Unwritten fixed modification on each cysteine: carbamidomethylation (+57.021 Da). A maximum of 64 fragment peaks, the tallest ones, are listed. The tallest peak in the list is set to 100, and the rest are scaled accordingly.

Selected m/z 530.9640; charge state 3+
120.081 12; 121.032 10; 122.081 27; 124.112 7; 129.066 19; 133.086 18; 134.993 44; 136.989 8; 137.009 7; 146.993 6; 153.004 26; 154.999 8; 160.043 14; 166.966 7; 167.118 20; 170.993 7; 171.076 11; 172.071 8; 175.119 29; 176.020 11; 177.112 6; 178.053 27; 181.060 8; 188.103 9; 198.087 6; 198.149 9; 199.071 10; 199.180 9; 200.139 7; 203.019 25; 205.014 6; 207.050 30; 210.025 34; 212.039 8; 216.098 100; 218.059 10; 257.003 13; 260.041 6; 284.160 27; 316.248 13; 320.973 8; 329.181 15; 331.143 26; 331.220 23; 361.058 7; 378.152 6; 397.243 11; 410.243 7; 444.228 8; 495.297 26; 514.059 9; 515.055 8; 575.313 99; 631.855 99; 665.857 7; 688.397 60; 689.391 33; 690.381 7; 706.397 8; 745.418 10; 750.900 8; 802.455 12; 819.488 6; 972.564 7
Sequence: TNILCGIIFVERR, very strong
Modifications: only the fixed ones
Calculated mass: 1589.8712 Da
Precursor error: -0.6 ppm
Matched intensity: 50%
Protein: Endoribonuclease Dicer (Dicer1, Q8R418)
Protein positions: 439-451
Protein's organism: Mus musculus
Precursor neutral mass: 1589.870 Da
Termini: one end was not made by the enzyme
Stretches of unproven order: G6-I7, F9-E11
Fragment matches:
120.081 12 "imm(F)"; 121.032 10 "unknown"; 122.081 27 "unknown"; 124.112 7 "unknown"; 129.066 19 "unknown"; 133.086 18 "unknown"; 134.993 44 "unknown"; 136.989 8 "unknown"; 137.009 7 "unknown"; 146.993 6 "unknown"; 153.004 26 "unknown"; 154.999 8 "unknown"; 160.043 14 "unknown"; 166.966 7 "unknown"; 167.118 20 "unknown"; 170.993 7 "unknown"; 171.076 11 "unknown"; 172.071 8 "unknown"; 175.119 29 "y1+"; 176.020 11 "unknown"; 177.112 6 "unknown"; 178.053 27 "unknown"; 181.060 8 "unknown"; 188.103 9 "a2+"; 198.087 6 "b2-H2O+"; 198.149 9 "unknown"; 199.071 10 "b2-NH3+"; 199.180 9 "unknown"; 200.139 7 "unknown"; 203.019 25 "unknown"; 205.014 6 "unknown"; 207.050 30 "unknown"; 210.025 34 "unknown"; 212.039 8 "unknown"; 216.098 100 "b2+"; 218.059 10 "int(CG)"; 257.003 13 "unknown"; 260.041 6 "unknown"; 284.160 27 "unknown"; 316.248 13 "unknown"; 320.973 8 "unknown"; 329.181 15 "b3+"; 331.143 26 "int(LCG)"; 331.220 23 "y2+"; 361.058 7 "unknown"; 378.152 6 "unknown"; 397.243 11 "unknown"; 410.243 7 "y6++"; 444.228 8 "int(ILCG)"; 495.297 26 "y8++"; 514.059 9 "unknown"; 515.055 8 "unknown"; 575.313 99 "y9++"; 631.855 99 "y10++"; 665.857 7 "unknown"; 688.397 60 "y11++"; 689.391 33 "unknown"; 690.381 7 "unknown"; 706.397 8 "y5+"; 745.418 10 "y12++"; 750.900 8 "unknown"; 802.455 12 "y6-NH3+"; 819.488 6 "y6+"; 972.564 7 "y8-NH3+"

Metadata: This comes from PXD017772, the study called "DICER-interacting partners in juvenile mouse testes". The material is from Mus musculus. The digesting enzyme was trypsin. The instrument in this experiment was Q Exactive HF-X; ions were fragmented by HCD.